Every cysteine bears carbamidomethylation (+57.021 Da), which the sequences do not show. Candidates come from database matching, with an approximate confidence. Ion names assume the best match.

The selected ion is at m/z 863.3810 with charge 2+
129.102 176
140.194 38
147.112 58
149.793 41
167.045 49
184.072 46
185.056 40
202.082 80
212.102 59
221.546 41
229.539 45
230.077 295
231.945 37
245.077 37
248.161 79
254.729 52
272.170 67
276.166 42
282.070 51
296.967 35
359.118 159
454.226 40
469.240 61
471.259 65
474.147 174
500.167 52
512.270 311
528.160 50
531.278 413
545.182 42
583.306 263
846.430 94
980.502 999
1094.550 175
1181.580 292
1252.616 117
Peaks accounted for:
147.112  y1
248.161  y2
512.270  y4
583.306  y5
980.502  y9
1094.550  y10
1181.580  y11
1252.616  y12
230.077  b2
359.118  b3
474.147  b4
545.182  b5
129.102  y1-H2O
528.160  b5-NH3
202.082  a2
212.102  NP internal
245.077  DE internal
469.240  PNSVA internal
Best match: NDEDASNPNSVATYTK (confidence 99%)
Mods: none
Precursor mass error: -0.9 ppm
Matched intensity: 73%
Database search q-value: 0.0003
Protein match: Integrin alpha-2 domain-containing protein (NEMVEDRAFT_v1g238305, A7RHH6)
Location: 175-190
Species: Nematostella vectensis
Precursor neutral mass: 1724.747 Da
Stretches of unproven order: N1-D2, P8-V11, T13-Y14

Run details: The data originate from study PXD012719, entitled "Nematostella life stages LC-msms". The biological source of the sample is Nematostella vectensis. The protease here was trypsin. These spectra were measured on Q Exactive. Processing: isotope clusters collapsed and converted to charge 1; other peaks left as measured.